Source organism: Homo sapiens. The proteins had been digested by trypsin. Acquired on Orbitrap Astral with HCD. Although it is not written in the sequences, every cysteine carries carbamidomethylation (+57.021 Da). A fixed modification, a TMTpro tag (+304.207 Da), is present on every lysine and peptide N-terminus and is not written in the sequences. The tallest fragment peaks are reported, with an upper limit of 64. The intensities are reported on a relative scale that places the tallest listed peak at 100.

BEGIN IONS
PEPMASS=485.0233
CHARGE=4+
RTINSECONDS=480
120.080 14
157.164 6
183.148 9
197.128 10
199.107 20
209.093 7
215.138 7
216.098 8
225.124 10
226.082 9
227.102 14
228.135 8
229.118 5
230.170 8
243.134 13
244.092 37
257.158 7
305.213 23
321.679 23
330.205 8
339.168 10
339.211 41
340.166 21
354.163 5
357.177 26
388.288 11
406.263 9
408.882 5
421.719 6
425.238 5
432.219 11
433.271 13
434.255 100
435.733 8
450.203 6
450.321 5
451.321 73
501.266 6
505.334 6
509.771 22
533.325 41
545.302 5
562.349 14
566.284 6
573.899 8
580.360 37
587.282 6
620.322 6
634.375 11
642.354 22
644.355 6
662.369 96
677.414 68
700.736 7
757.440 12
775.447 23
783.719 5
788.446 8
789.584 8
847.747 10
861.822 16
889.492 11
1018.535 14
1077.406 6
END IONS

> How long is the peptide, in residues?
Residues: 11.

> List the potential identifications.
EVELNELEPEK (prob. 0.99)

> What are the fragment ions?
{"199.107": "int EP-CO", "209.093": "int EP-H2O", "215.138": "int EL-CO", "216.098": "int NE-CO", "225.124": "int EL-H2O", "226.082": "int NE-H2O", "227.102": "int EP", "228.135": "int LN", "229.118": "int VE", "243.134": "int EL", "244.092": "int NE", "305.213": "intact tag", "330.205": "y3-H2O^2", "339.168": "int ELN-H2O", "339.211": "y3^2", "357.177": "int ELN", "406.263": "a1", "434.255": "b1", "451.321": "y1", "505.334": "a2", "533.325": "b2", "562.349": "y2-H2O", "580.360": "y2", "634.375": "a3", "644.355": "b3-H2O", "662.369": "b3", "677.414": "y3", "757.440": "b4-H2O", "775.447": "b4", "788.446": "y4-H2O", "889.492": "b5", "1018.535": "b6"}

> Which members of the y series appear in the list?
y1, y2 and y3.